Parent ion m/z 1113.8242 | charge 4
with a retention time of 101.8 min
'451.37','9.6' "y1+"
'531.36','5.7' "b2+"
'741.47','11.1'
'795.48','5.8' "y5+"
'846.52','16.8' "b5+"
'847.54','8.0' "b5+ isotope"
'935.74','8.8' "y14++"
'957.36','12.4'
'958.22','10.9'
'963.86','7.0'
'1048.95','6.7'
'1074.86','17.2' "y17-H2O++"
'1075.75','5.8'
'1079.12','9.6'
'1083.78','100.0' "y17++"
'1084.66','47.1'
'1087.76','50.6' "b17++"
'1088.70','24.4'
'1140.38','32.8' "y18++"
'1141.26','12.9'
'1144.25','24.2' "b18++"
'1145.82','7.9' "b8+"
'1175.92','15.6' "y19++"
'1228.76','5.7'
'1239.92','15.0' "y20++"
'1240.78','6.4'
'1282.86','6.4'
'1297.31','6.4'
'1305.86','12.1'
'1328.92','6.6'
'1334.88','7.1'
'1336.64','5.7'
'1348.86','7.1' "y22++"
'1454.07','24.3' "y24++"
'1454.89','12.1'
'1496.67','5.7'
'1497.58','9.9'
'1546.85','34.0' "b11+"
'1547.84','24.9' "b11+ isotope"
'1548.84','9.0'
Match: (tmtpro)-IISLDPSDC(cam)LQPLSMQALPAQPESLC(cam)IVEM(ox)GGTEK(tmtpro)
Confidence: 0.90
Other possibilities: none
PTMs: a TMTpro tag on the N-terminus, carbamidomethylation on C9, carbamidomethylation on C26, oxidation on M30 and a TMTpro tag on K35
Formula: C179[13C]14H321N43[15N]4O63S4
Precursor error: +1.9 ppm
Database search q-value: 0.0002
Species: Homo sapiens
Residues whose order the peaks leave open: I1-I2, S3-D5, P6-D8, C9-Q11, P12-L13, S14-M15, P19-Q21, P22-M30, G31-E34

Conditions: Organism of origin: Homo sapiens. Sample details: material: retina (macular punch inferior to fovea); mixed in multiplex: post-mortem interval 12 h and 18 h, 7 donors; fraction: high pH fraction 29% acetonitrile. The peptides result from digestion with trypsin. Instrument = Orbitrap Eclipse; fragmentation = CID. Fragment masses are of low resolution, good to about 0.5 m/z.